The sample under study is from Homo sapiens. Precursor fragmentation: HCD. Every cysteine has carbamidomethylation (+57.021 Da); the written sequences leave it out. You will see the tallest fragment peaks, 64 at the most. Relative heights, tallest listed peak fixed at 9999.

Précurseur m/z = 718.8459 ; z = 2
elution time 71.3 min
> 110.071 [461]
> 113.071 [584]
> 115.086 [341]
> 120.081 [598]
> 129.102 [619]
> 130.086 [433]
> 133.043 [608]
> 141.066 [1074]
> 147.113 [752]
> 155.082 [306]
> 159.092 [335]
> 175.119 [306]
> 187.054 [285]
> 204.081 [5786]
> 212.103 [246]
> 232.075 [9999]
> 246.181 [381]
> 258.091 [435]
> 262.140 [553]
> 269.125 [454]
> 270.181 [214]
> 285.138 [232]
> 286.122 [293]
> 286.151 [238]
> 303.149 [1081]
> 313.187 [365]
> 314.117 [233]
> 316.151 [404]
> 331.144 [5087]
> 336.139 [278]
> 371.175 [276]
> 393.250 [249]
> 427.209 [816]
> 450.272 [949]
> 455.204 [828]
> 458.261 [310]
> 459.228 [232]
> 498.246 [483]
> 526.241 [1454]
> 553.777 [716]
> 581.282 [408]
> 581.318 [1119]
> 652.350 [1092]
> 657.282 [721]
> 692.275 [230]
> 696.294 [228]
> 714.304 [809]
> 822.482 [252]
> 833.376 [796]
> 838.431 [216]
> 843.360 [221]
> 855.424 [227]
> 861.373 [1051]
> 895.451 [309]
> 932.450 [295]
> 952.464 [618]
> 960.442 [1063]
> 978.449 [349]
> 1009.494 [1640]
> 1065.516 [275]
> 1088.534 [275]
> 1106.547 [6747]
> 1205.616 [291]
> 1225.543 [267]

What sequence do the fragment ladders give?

A precursor at m/z 718.8459 with charge 2+ means a neutral mass of 1435.677 Da.

y ions, from the C-terminus, starting at water plus a proton (19.018):
y1 147.113: +128.095 = K
y2 246.181: +99.068 = V
y3 393.250: +147.069 = F
y4 450.272: +57.022 = G
y5 581.318: +131.046 = M
y6 652.350: +71.032 = A
y7 838.431: +186.081 = W
y8 895.451: +57.020 = G
y9 952.464: +57.013 = G
y10 1009.494: +57.030 = G
y11 1106.547: +97.053 = P
y12 1205.616: +99.069 = V
Going from the last y ion to the whole peptide (MH+): 231.07 = tentatively A + C(+57.02), order unknown

b ions, from the N-terminus, starting at a proton (1.007):
b2 232.075: +231.068 = tentatively A + C(+57.02), order unknown
b3 331.144: +99.069 = V

So far the sequence reads <231.068>VPGGGWAMGFVK, with masses in place of the unread parts.

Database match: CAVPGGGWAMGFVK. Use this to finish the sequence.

231.068 Da is C(+57.02)A, whose residues add up to 231.068.
Total: 1435.674 Da calculated, 1435.677 Da from the precursor.

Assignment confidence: 0.99
Peak annotations:
232.075	b2
1106.547	y11
204.081	a2
331.144	b3
1009.494	y10
526.241	internal PGGGWA
581.318	y5
652.350	y6
303.149	a3
450.272	y4
455.204	internal PGGGW
147.113	y1
553.777	y11++
129.102	y1-H2O
952.464	y9
133.043	a1
120.081	F immonium
269.125	internal PGGG
130.086	y1-NH3
246.181	y2
159.092	W immonium
895.451	y8
155.082	internal PG
1205.616	y12
336.139	internal MGF
393.250	y3
212.103	internal PGG
838.431	y7